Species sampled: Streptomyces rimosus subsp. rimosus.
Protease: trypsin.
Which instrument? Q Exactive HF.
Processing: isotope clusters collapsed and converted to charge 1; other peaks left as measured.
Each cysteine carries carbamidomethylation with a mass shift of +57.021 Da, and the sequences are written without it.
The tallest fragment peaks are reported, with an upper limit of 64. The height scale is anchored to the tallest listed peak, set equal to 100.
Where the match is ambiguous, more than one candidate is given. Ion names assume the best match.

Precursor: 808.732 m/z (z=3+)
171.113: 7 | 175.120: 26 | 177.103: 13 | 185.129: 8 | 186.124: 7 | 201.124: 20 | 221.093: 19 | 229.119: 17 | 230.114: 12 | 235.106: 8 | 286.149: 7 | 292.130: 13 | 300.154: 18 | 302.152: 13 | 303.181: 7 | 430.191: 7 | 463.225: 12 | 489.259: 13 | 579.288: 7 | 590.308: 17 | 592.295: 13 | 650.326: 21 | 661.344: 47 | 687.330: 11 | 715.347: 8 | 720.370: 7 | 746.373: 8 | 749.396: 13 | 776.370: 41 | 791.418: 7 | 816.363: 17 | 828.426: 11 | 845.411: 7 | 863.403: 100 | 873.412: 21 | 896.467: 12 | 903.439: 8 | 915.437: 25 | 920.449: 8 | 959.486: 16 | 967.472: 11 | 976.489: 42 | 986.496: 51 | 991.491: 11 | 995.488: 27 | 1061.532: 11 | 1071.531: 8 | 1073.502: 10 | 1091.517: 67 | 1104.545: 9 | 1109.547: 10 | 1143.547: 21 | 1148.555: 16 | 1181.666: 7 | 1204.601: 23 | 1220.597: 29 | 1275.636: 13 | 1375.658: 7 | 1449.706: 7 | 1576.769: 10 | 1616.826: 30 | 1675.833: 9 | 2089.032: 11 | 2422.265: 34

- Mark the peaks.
  y1	175.120
internal-AL	185.129
internal-IS	201.124
internal-LD	229.119
b3	230.114
internal-YA	235.106
y2-NH3	286.149
internal-ALD	300.154
y2	303.181
b5	430.191
y3	489.259
y4	590.308
y5	661.344
b7	687.330
y6	776.370
y7	863.403
b8	873.412
y8	976.489
b9	986.496
y9-H2O	1073.502
y9	1091.517
y10	1204.601
b11	1220.597
y11	1275.636

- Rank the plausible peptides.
  SAAAEKEWLYALDISDATWQR
Confidence: 99%

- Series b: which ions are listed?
  b3, b5, b7, b8, b9 and b11.